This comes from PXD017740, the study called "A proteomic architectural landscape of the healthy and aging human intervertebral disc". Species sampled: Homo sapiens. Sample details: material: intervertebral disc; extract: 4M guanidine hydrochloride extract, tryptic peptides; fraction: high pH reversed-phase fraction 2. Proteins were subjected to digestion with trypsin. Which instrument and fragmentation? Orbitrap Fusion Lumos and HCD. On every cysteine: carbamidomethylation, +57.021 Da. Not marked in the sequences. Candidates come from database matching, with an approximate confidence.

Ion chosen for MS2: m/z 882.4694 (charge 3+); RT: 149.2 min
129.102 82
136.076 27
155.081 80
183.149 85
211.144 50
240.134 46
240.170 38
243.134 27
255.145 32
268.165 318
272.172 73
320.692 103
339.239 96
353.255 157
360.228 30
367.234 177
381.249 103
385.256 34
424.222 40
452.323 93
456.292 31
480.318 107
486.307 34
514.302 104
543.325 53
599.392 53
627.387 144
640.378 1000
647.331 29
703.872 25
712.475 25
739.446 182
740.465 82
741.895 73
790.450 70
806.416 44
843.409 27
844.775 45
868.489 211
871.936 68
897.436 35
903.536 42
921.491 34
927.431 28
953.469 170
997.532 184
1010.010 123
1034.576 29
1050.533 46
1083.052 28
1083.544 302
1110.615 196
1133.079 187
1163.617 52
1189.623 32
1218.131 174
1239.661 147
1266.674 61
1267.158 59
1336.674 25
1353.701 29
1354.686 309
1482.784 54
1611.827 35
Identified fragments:
| m/z | ion |
|---|---|
| 136.076 | immonium Y |
| 155.081 | int PG |
| 183.149 | a2 |
| 211.144 | b2 |
| 240.170 | a3 |
| 243.134 | int Q[Deamidated]L |
| 255.145 | y2-NH3 |
| 268.165 | b3 |
| 272.172 | y2 |
| 320.692 | y6^2+ |
| 353.255 | a4 |
| 360.228 | int LVF |
| 367.234 | int PGLV |
| 381.249 | b4 |
| 385.256 | y3 |
| 424.222 | int FLY |
| 452.323 | a5 |
| 456.292 | y4 |
| 480.318 | b5 |
| 514.302 | int PGLVF |
| 543.325 | y5 |
| 599.392 | a6 |
| 627.387 | b6 |
| 640.378 | y6 |
| 703.872 | b12^2+ |
| 712.475 | a7 |
| 739.446 | y7 |
| 740.465 | b7 |
| 741.895 | y13^2+ |
| 806.416 | y14^2+ |
| 844.775 | y22^3+ |
| 868.489 | y8 |
| 871.936 | y15^2+ |
| 903.536 | b8 |
| 953.469 | y16^2+ |
| 997.532 | y9 |
| 1010.010 | y17^2+ |
| 1034.576 | b9 |
| 1083.544 | y18^2+ |
| 1110.615 | y10 |
| 1133.079 | y19^2+ |
| 1163.617 | b10 |
| 1189.623 | y20^2+ |
| 1218.131 | y21^2+ |
| 1239.661 | y11 |
| 1336.674 | y12-H2O |
| 1354.686 | y12 |
| 1482.784 | y13 |
| 1611.827 | y14 |
Sequences that fit: {"LPGLVFLYMEKN[Deamidated]Q[Deamidated]LEEVPSALPR": "confident, 99%"}
Modified residues: deamidation on N12 and deamidation on Q13
Precursor error: +1.6 ppm
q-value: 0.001
Source protein: Prolargin (PRELP, P51888)
Organism: Homo sapiens